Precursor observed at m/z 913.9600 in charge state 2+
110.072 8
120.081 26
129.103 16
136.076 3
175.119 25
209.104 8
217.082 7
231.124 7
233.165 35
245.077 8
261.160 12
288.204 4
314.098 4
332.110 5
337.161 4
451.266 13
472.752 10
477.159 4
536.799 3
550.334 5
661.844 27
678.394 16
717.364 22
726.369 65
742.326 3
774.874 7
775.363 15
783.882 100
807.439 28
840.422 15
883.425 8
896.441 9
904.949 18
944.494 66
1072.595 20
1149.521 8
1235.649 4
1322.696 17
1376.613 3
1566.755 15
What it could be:
1) FLN(+0.98)ESYKHEQVYIR (very strong, 99%)
Modifications: deamidation on N3; Calculated monoisotopic mass: 1825.8999 Da; Precursor error: +3.0 ppm; Share of listed intensity explained: 92%; Stretches of unproven order: none
Labelled peaks:
- y12++, 783.882
- y7, 944.494
- y11++, 726.369
- a2, 233.165
- y6, 807.439
- y10++, 661.844
- immonium F, 120.081
- y1, 175.119
- y11-H2O++, 717.364
- y8, 1072.595
- precursor-H2O++, 904.949
- y10, 1322.696
- y5, 678.394
- y12-NH3++, 775.363
- y12, 1566.755
- y13++, 840.422
- y3, 451.266
- b2, 261.160
- y7++, 472.752
- b7, 883.425
- internal N(+0.98)E, 245.077
- immonium H, 110.072
- b9, 1149.521
- internal ES, 217.082
- y12-H2O++, 774.874
- internal N(+0.98)ES, 332.110
- y4, 550.334
- internal N(+0.98)ES-H2O, 314.098
- y9, 1235.649
- y2, 288.204
- immonium Y, 136.076
- y8++, 536.799

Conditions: This sample is of Homo sapiens origin. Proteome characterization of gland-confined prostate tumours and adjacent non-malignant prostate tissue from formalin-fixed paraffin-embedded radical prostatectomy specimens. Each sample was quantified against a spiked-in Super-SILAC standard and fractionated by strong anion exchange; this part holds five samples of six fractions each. Experimental condition: material: prostate tissue, formalin-fixed paraffin-embedded; method: Super-SILAC spike-in standard, SAX fractionation, Q Exactive; extract: whole cell protein extract, FASP digest. The protease used was trypsin. Fragmentation method: HCD.